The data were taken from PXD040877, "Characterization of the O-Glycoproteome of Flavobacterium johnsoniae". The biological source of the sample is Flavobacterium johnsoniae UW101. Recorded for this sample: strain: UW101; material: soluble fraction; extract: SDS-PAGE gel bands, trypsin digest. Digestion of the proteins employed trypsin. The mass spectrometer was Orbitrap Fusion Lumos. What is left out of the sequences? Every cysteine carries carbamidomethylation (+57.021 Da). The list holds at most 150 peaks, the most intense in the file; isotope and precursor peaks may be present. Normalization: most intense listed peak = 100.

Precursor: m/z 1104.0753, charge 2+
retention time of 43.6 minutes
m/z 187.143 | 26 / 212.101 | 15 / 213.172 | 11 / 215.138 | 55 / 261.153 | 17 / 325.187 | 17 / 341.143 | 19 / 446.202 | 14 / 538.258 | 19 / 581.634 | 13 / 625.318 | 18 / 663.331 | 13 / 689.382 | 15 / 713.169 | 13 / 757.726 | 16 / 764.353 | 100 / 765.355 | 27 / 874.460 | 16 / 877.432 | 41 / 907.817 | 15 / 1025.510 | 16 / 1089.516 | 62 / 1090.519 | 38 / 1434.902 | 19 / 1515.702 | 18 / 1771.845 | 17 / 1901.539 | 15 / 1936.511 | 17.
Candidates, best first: {"TLITFSGATIIPDIPENYNK": "90%"}
Mods: none | Calculated mass: 2206.1522 Da | Protein match: Candidate alpha-glycosidase Glycoside hydrolase family 97 (Fjoh_3805, A5FD99) | Precursor neutral mass: 2206.136 Da | Residues the ladder does not order: T1-L2, I3-I11, P12-D13, P15-E16, N17-Y18, N19-K20
Annotation:
y2 +NK	261.153
y4 +NY	538.258
y6 +PE	764.353
y7 +I	877.432
y9 +PD	1089.516
b2 +TL	215.138
b9-18	874.460
a2	187.143
internal PEN	341.143
y6 isotope	765.355
y9 isotope	1090.519